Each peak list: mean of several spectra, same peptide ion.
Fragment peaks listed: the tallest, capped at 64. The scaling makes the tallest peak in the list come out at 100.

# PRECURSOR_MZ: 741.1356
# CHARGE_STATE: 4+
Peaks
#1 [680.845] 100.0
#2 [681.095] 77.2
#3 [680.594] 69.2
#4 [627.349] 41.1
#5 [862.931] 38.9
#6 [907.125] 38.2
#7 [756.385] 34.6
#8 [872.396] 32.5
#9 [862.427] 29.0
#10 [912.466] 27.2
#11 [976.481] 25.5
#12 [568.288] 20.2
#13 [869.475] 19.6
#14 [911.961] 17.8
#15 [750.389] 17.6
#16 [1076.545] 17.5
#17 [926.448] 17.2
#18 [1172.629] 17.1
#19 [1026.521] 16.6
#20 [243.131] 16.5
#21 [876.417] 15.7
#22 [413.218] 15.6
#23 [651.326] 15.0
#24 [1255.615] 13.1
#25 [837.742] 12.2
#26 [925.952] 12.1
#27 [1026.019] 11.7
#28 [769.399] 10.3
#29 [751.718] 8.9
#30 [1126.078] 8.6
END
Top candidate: LEPIEEVTVEVGEEHVGFVLETITHR 99%
PTMs: none
Formula: C132H209N33O44
Calculated monoisotopic mass: 2960.5131 Da
Bond coverage: 13 of 25
Residues whose order the peaks leave open: L1-E2, P3-E6, G12-E13, E14-V16, G17-V19, T22-I23, T24-R26
Fragment annotation:
b2	243.13
y3	413.22
internal PIEEV	568.29
y5	627.35
y17+++	651.33
y24++++	680.59
y24++++ M+1	680.85
y24++++ M+2	681.10
y6	756.39
y13++	769.40
y15++	862.43
y15++ M+1	862.93
y7	869.48
y24+++	907.13
y16++	911.96
y16++ M+1	912.47
y17++	976.48
y18++	1026.02
y18++ M+1	1026.52
y19++	1076.55
y20++	1126.08
y10	1172.63

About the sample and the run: The origin of the sample is Zea mays. Fragmented by CID.